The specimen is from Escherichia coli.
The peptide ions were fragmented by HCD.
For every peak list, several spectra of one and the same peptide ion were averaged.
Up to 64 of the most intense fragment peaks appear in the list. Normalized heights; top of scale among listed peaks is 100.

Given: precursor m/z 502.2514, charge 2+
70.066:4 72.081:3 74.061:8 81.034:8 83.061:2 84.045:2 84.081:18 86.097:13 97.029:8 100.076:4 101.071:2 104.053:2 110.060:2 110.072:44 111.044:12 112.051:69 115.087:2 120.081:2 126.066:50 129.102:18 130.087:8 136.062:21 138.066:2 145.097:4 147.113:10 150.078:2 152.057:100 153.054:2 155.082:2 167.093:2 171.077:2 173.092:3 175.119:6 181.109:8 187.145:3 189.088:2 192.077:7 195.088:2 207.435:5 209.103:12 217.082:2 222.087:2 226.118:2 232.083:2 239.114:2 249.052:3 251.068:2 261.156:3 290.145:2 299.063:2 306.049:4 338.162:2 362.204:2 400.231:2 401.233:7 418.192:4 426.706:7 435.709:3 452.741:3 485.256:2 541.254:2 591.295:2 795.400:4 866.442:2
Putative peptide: HAFGQTTNK
Conf.: near certain, 99%
Other possibilities: none close
Modified residues: none | Species: Escherichia coli | Residues whose order the peaks leave open: F3-Q5
Peak identities:
y1: 147.113
y2: 261.156
y3: 362.204
y7: 795.400
y8: 866.442
b2: 209.103
b5: 541.254
y1-H2O: 129.102
y1-NH3: 130.087
b3-H2O: 338.162
a2: 181.109
T immonium: 74.061
Q-NH3 immonium: 84.045
K-NH3 immonium: 84.081
Q immonium: 101.071
H immonium: 110.072
F immonium: 120.081